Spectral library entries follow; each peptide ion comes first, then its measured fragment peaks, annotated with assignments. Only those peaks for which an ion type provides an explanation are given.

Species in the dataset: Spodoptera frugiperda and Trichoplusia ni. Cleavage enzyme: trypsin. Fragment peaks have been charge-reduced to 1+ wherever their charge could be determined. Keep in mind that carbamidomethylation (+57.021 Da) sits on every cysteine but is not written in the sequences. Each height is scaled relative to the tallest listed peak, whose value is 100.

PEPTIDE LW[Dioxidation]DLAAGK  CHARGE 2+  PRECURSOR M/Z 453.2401
<peaks>
* 574.320|100% "y6"
* 275.172|33% "y3"
* 157.134|30% "internal LA-CO"
* 346.209|30% "y4"
* 204.135|26% "y2"
* 774.377|23% "y7-H2O"
* 300.156|22% "internal DLA"
* 459.295|17% "y5"
* 792.393|16% "y7"
* 129.102|12% "y1-H2O"
* 229.118|10% "internal DL"
* 147.113|10% "y1"
* 201.124|7% "internal DL-CO"
* 332.161|5% "b2"
* 186.123|5% "y2-H2O"
* 429.178|4% "b3-H2O"
* 371.193|4% "internal DLAA"
* 334.103|4% "internal W[Dioxidation]D"
* 314.148|3% "b2-H2O"
* 556.311|3% "y6-H2O"
* 187.108|2% "y2-NH3"
* 185.128|1% "internal LA"
* 130.086|1% "y1-NH3"
* 387.695|1% "y7-H2O^2"
* 396.695|1% "y7^2"
</peaks>
Estimated confidence: 90%

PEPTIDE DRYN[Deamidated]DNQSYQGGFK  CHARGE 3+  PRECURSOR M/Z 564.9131
<peaks>
* 786.379|100% "y7"
* 665.250|76% "b5"
* 699.343|66% "y6"
* 136.076|53% "Imm-Y"
* 408.226|44% "y4"
* 536.288|42% "y5"
* 519.257|40% "y5-NH3"
* 779.298|37% "b6"
* 550.229|20% "b4"
* 255.109|19% "b2-NH3"
* 272.135|19% "b2"
* 907.350|19% "b7"
* 435.199|11% "b3"
* 129.102|10% "y1-H2O"
* 994.393|10% "b8"
* 147.113|9% "y1"
* 120.081|8% "Imm-F"
* 390.151|8% "b6^2"
* 890.330|8% "b7-NH3"
* 130.086|7% "y1-NH3"
* 977.366|6% "b8-NH3"
* 351.205|6% "y3"
* 294.182|6% "y2"
* 762.279|6% "b6-NH3"
</peaks>
Estimated confidence: 98%

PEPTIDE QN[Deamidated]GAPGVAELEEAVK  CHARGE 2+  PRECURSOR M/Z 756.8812
<peaks>
* 1141.611|100% "y11"
* 888.469|31% "y8"
* 284.088|18% "b3-NH3"
* 1044.556|17% "y10"
* 355.124|11% "b4-NH3"
* 817.426|9% "y7"
* 987.538|9% "y9"
* 129.103|9% "y1-H2O"
* 354.141|9% "b4-H2O"
* 688.390|8% "y6"
* 147.113|8% "y1"
* 155.082|7% "internal PG"
* 454.230|6% "internal PGVAE"
* 1384.698|6% "y14"
* 157.098|6% "internal GV"
* 1049.498|6% "b11-H2O"
* 1249.583|6% "b13-H2O"
* 254.150|5% "internal PGV"
* 575.306|5% "y5"
* 317.217|5% "y3"
* 325.186|4% "internal APGV"
* 920.441|4% "b10-H2O"
* 509.201|4% "b6-NH3"
* 446.262|4% "y4"
* 372.149|4% "b4"
* 246.181|4% "y2"
* 567.317|4% "internal PGVAEL"
* 1178.531|4% "b12-H2O"
* 807.371|3% "b9-H2O"
* 130.086|3% "y1-NH3"
* 1269.663|3% "y13"
* 1348.641|3% "b14-H2O"
* 283.104|2% "b3-H2O"
* 1250.569|2% "b13-NH3"
* 452.179|2% "b5-NH3"
* 608.272|2% "b7-NH3"
* 344.157|2% "a4"
</peaks>
Estimated confidence: 99%